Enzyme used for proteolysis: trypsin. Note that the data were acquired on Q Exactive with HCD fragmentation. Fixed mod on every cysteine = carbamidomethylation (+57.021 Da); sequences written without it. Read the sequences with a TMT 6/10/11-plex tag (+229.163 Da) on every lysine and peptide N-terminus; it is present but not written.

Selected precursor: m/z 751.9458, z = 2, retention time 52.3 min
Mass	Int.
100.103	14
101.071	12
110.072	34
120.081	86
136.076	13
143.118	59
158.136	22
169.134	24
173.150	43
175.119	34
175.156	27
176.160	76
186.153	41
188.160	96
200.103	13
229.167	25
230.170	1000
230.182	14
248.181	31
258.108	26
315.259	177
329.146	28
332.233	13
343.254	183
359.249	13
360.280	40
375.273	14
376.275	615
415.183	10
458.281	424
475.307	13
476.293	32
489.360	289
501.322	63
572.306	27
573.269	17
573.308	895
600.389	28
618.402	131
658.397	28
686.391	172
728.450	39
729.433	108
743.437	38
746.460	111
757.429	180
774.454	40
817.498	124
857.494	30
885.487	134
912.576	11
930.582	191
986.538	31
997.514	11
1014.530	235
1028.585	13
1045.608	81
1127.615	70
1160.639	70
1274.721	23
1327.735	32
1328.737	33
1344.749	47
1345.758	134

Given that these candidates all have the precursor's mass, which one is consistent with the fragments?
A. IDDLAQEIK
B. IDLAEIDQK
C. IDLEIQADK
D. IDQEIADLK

A.

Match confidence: almost certain, 99%
Peaks accounted for:
101.071  immonium Q
200.103  int. AQ
230.170  cleaved tag
258.108  int. QE
315.259  a1
329.146  int. AQE
343.254  b1
359.249  y1-NH3
376.275  y1
415.183  int. DDLA
458.281  b2
489.360  y2
572.306  y8-NH3^2
573.308  b3
600.389  y3-H2O
618.402  y3
658.397  a4
686.391  b4
728.450  y4-H2O
729.433  y4-NH3
743.437  parent-NH3^2
746.460  y4
757.429  b5
817.498  y5
857.494  a6
885.487  b6
912.576  y6-H2O
930.582  y6
986.538  a7
1014.530  b7
1028.585  y7-NH3
1045.608  y7
1127.615  b8
1160.639  y8